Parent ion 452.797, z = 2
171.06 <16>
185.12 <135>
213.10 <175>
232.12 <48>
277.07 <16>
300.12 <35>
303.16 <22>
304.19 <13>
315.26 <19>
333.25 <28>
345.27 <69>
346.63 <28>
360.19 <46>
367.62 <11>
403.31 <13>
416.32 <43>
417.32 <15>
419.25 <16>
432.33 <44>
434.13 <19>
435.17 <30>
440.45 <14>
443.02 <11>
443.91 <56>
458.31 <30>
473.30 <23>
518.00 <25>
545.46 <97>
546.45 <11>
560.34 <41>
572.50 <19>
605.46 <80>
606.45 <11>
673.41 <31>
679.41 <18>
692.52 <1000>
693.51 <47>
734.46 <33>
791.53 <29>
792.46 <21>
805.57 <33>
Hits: {"VLFLVSVK": "99%"}
Theoretical neutral mass: 903.5793 Da | Explained intensity: 69% | Backbone bonds with an ion: 5 of 7 | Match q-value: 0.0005 | Observed mass: 903.579 Da
Interpreted peaks: a2 = 185.12, b2 = 213.10, y3 = 333.25, b3 = 360.19, y4 = 432.33, parent-H2O 2+ = 443.91, b4 = 473.30, y5 = 545.46, y5 M+1 = 546.45, y6 = 692.52, y6 M+1 = 693.51, y7 = 805.57

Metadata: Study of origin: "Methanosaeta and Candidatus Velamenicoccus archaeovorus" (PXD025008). Recorded for this sample: run type: fraction series; organism: Methanosaeta and Candidatus Velamenicoccus archaeovorus (enrichment culture); material: cells; medium: methanogenic medium with limonene as carbon source; extract: 10 000 S pellet (10kS cells); fraction: gel slice 10. Proteins were cut into peptides with trypsin. Acquired on LTQ Orbitrap Velos with CID. Low-resolution MS/MS; allow 0.5 m/z on fragment masses.